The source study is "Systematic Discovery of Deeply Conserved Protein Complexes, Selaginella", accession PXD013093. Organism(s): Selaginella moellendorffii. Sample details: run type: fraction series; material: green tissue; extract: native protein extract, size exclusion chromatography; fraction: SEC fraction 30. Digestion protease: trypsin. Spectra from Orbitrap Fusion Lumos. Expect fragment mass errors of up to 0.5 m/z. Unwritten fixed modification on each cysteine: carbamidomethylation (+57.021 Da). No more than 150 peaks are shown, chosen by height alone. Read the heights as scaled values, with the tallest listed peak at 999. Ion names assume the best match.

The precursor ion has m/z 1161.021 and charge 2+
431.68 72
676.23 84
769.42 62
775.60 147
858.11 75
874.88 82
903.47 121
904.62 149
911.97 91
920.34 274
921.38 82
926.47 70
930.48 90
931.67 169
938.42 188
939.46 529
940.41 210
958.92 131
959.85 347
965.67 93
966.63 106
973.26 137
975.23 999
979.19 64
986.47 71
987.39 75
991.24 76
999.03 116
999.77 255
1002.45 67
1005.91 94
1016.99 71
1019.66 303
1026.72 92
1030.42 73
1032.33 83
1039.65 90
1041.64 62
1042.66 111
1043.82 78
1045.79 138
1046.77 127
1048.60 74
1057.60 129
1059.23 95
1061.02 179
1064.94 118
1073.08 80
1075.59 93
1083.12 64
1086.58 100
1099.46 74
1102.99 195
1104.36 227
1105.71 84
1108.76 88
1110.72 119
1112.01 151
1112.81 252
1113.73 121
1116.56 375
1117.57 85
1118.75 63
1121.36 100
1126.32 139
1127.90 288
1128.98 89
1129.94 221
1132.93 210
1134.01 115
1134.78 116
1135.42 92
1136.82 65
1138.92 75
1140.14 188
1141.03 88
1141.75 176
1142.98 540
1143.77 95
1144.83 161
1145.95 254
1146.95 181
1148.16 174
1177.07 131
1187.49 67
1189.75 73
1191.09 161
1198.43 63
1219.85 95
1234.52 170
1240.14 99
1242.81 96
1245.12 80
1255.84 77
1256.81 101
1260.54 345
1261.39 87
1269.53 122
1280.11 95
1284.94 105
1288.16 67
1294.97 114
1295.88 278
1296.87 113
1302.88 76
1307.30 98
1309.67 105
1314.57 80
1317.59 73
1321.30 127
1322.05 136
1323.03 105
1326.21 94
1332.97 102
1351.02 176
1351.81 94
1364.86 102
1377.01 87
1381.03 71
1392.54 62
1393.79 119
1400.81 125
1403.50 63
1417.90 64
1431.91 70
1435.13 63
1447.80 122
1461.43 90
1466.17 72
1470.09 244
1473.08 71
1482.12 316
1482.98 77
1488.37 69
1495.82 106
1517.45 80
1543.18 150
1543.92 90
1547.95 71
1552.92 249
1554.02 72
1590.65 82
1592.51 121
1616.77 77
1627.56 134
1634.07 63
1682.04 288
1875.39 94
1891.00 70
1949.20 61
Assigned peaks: y16^2+ 975.23, y11 1482.12, y8 1019.66, y13 1682.04, y10 1295.88, y12 1552.92, y19^2+ or y9 1132.93, y7 904.62, y6 775.60, y10 iso1 1296.87, b10 1026.72, y11 iso1 1482.98, b12 1302.88, b11 1189.75, y12 iso1 1554.02, y3 431.68, b17 1891.00, b13 1417.90, b15 1634.07, y16 1949.20
Possible sequences: {"GADEPGIEAWYLDESQEQQR": "99%"}
Share of listed intensity explained: 19%
Measured neutral mass: 2320.027 Da